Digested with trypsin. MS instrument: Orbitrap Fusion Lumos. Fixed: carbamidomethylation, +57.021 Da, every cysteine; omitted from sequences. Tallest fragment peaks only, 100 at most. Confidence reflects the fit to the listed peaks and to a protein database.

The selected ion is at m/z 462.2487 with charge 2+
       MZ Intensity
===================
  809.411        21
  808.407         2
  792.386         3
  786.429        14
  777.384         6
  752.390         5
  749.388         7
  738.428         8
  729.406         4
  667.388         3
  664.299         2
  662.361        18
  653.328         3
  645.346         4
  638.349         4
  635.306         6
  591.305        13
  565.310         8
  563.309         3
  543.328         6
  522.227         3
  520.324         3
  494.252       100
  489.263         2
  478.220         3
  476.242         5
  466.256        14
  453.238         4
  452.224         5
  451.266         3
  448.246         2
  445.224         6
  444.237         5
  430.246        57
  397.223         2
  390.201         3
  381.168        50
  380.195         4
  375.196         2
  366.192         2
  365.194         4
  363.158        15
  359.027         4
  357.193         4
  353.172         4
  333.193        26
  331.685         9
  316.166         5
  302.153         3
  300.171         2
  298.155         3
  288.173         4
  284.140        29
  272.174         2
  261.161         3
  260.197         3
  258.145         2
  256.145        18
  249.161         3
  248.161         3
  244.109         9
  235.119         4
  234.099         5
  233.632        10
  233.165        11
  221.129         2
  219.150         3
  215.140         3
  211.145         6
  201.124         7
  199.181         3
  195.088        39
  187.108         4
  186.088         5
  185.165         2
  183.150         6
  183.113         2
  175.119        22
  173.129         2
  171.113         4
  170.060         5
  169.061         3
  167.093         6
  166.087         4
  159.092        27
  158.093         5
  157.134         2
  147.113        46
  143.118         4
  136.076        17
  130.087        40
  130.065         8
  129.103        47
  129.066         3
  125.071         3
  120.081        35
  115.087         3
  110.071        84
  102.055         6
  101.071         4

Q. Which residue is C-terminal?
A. K = lysine.

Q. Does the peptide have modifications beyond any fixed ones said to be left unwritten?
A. No, none to report.

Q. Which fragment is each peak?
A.
- imm. H, 110.071
- y1-H2O, 129.103
- y1-NH3, 130.087
- y1, 147.113
- imm. W, 159.092
- a2, 167.093
- internal IP-CO, 183.150
- b2, 195.088
- internal IP, 211.145
- internal PW-CO, 256.145
- internal WI-CO, 272.174
- internal PW, 284.140
- internal WI, 300.171
- y2-NH3, 316.166
- y2, 333.193
- a3, 353.172
- b3-H2O, 363.158
- b3, 381.168
- internal WIP, 397.223
- y3, 430.246
- a4, 466.256
- b4-H2O, 476.242
- b4, 494.252
- y4, 543.328
- a5, 563.309
- b5, 591.305
- y5, 729.406
- a6, 749.388
- b6, 777.384

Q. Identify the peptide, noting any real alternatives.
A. GHWIPWK - 85%; else HGWIPWK - 10%
These differ by one swap of neighbours.

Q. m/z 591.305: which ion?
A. Peak at m/z 591.305, assigned b5: the first 5 residues (GHWIP), charge 1+.